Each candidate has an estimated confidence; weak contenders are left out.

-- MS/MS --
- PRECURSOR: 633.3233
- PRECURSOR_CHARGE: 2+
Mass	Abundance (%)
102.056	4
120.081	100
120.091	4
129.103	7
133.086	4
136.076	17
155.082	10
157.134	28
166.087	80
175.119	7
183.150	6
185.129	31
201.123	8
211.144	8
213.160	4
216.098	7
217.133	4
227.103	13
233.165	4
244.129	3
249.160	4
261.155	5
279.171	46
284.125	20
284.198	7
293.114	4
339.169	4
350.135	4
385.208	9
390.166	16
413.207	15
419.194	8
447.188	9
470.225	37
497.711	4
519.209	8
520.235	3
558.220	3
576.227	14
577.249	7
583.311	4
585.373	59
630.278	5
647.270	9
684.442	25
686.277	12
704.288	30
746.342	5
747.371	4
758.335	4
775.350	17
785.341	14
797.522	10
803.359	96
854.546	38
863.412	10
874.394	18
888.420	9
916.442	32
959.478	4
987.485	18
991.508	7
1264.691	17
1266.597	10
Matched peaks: 166.087: y1; 279.171: y2; 155.082: b2; 284.125: b3; 447.188: b4; 576.227: b5; 704.288: b7; 803.359: b8; 916.442: b9; 987.485: b10; 558.220: b5-H2O; 686.277: b7-H2O; 785.341: b8-H2O; 419.194: a4; 959.478: a10; 157.134: internal-IA-CO; 185.129: internal-IA; 213.160: internal-VI; 227.103: internal-PE; 284.198: internal-AVI; 293.114: internal-EY; 350.135: internal-YEG; 390.166: internal-PEY; 519.209: internal-PEYE; 647.270: internal-PEYEGA; 102.056: imm. E; 120.081: imm. F; 136.076: imm. Y
Best candidate: GPEYEGAVIALF
Assignment confidence: high
Modifications: none
Chemical formula: C60H88N12O18
Calculated monoisotopic mass: 1264.6340 Da
Bonds covered: 9 of 11
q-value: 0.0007
Protein's organism: Sordaria macrospora
Measured neutral mass: 1264.632 Da
Peptide ends: one end was not made by the enzyme

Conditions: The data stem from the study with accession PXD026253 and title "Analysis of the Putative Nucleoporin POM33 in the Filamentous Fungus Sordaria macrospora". organism=Sordaria macrospora. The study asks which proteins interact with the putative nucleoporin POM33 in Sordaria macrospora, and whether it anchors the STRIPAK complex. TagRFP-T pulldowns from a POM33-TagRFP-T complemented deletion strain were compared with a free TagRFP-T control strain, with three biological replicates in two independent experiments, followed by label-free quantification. The sample: material: mycelium; medium: biomalt maize medium (BMM), liquid; time: 3 days growth; extract: anti-TagRFP-T pulldown, in-gel tryptic digest. The protease here was trypsin. The instrument in this experiment was Q Exactive HF. Fragments with a clear isotope pattern were recalculated as singly charged ions.